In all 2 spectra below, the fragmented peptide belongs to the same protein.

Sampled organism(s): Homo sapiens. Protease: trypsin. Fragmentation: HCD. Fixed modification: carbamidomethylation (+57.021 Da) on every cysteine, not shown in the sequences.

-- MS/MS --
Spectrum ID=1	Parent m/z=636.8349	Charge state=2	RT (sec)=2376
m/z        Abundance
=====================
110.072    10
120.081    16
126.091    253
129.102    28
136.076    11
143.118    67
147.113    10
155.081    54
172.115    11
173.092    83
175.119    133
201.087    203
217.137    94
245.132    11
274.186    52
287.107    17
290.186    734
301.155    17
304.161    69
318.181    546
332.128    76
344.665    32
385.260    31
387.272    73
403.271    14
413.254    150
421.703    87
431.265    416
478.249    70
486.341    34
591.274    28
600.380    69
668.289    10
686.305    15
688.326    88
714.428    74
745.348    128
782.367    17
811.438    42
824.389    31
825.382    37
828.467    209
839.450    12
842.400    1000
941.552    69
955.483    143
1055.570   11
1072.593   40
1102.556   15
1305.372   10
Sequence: [+42.0106]-KFLPGPGTEER (confidence 0.95)
Annotation:
175.119: y1+
304.161: y2+
591.274: y5+
688.326: y6+
344.665: y6++
745.348: y7+
842.400: y8+
421.703: y8++
955.483: y9+
478.249: y9++
1102.556: y10+
318.181: b2+
431.265: b3+
824.389: y8-H2O+
301.155: b2-NH3+
413.254: b3-H2O+
143.118: a1+
290.186: a2+
403.271: a3+
155.081: int PG
120.081: imm(F)

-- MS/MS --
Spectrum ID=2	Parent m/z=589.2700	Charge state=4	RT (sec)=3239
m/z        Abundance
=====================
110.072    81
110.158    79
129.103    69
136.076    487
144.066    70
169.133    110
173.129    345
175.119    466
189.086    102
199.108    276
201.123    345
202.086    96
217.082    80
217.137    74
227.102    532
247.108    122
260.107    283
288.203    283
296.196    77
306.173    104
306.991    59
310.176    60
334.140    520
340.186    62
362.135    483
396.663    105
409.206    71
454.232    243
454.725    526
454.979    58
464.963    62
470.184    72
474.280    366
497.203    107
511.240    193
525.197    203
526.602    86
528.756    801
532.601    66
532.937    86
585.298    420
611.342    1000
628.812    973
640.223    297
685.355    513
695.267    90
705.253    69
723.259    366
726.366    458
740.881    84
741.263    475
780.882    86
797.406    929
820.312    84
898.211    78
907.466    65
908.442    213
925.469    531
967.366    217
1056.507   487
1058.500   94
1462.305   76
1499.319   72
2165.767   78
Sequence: DTYYDTPELSLMQADHWLR (confidence 0.90)
Annotation:
175.119: y1+
288.203: y2+
474.280: y3+
611.342: y4+
306.173: y4++
726.366: y5+
797.406: y6+
925.469: y7+
1056.507: y8+
528.756: y8++
585.298: y9++
628.812: y10++
685.355: y11++
532.601: y13+++
217.082: b2+
908.442: y7-NH3+
454.232: y7-H2O++
454.725: y7-NH3++
740.881: y12-H2O++
362.135: b3-H2O+
525.197: b4-H2O+
640.223: b5-H2O+
741.263: b6-H2O+
967.366: b8-H2O+
189.086: a2+
173.129: int LS-CO
199.108: int TP
201.123: int LS
227.102: int PE
260.107: int MQ
340.186: int PEL
110.072: imm(H)
136.076: imm(Y)
532.937: y13+++ isotope

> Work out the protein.
Thiamine-triphosphatase (THTPA, Q9BU02).

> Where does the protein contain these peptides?
KFLPGPGTEER (11-21), DTYYDTPELSLMQADHWLR (37-55).

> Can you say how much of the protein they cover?
Sequence coverage is 13% (30 of 230 residues).